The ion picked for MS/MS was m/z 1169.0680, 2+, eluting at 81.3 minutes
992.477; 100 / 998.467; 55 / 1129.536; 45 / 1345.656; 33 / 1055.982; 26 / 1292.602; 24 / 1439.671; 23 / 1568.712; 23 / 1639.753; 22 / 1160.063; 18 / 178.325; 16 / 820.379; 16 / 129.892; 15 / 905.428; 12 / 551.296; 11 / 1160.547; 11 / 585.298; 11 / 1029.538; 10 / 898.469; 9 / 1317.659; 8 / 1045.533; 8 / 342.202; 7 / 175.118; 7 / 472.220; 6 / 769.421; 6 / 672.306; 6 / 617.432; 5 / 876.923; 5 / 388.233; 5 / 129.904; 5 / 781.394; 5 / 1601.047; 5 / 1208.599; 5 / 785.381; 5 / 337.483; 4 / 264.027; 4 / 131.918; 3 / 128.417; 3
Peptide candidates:
1) LIDWGLAEFYHPNTEYNVR (99%)
Modifications: none; Theoretical neutral mass: 2336.1226 Da; Mass error: -0.5 ppm; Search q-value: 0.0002; Precursor neutral mass: 2336.121 Da
Peaks accounted for: 175.118 (y1), 342.202 (b3), 388.233 (y3), 472.220 (internal-IDWG), 551.296 (y4), 585.298 (b5), 769.421 (b7), 781.394 (y6), 820.379 (y13++), 876.923 (y14++), 898.469 (b8), 905.428 (y15++), 992.477 (y8), 998.467 (y16++), 1045.533 (b9), 1055.982 (y17++), 1129.536 (y9), 1160.063 (p-H2O++), 1160.547 (p-NH3++), 1208.599 (b10), 1292.602 (y10), 1317.659 (a11), 1345.656 (b11), 1439.671 (y11), 1568.712 (y12), 1639.753 (y13)

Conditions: Species in the dataset: Yarrowia lipolytica and Rhodotorula toruloides. Conditions of this sample: strain: IFO0880; material: cells; method: label-free data-dependent acquisition, Orbitrap Fusion Lumos. Digest: trypsin. Peptides were fragmented with HCD.